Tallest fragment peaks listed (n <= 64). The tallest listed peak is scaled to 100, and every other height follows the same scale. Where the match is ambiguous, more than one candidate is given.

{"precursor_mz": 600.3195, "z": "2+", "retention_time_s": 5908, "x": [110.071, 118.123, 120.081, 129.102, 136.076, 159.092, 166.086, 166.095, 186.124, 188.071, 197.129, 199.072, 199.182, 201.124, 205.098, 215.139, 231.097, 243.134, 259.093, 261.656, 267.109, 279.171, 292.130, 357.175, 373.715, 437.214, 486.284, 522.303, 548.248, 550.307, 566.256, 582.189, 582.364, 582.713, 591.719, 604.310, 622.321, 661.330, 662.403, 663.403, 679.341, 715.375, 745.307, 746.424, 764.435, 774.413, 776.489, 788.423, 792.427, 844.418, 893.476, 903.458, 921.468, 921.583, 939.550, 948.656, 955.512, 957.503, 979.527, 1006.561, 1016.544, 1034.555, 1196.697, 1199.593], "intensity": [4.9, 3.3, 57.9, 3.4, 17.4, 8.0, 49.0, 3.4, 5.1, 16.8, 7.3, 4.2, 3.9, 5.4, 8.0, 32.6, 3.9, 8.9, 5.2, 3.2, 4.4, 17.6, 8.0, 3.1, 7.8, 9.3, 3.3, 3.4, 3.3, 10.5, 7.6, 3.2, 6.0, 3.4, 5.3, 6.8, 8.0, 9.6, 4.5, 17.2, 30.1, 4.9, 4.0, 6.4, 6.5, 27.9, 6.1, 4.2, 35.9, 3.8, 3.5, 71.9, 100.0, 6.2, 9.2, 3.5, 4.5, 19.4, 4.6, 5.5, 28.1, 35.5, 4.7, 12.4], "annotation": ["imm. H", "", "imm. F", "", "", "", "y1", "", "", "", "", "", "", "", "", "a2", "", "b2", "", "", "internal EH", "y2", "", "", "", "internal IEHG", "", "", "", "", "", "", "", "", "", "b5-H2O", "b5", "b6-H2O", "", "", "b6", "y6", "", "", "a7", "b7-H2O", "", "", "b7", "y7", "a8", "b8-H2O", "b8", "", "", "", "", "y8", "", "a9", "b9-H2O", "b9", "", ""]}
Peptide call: EIIEHGIELF (confident, 99%)
Mods: none
Precursor error: +0.9 ppm
Bonds covered: 8 of 9
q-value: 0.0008
Protein's organism: Homo sapiens
Neutral mass: 1198.624 Da

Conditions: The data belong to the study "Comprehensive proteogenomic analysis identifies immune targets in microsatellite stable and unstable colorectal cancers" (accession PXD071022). Organism(s): Homo sapiens. Conditions of this sample: material: primary tumor tissue (large intestine); clinical group: colorectal adenocarcinoma; extract: HLA class I peptides (W6/32 immunoprecipitation). The peptides were analyzed without enzymatic digestion. The mass spectrometer was Orbitrap Ascend.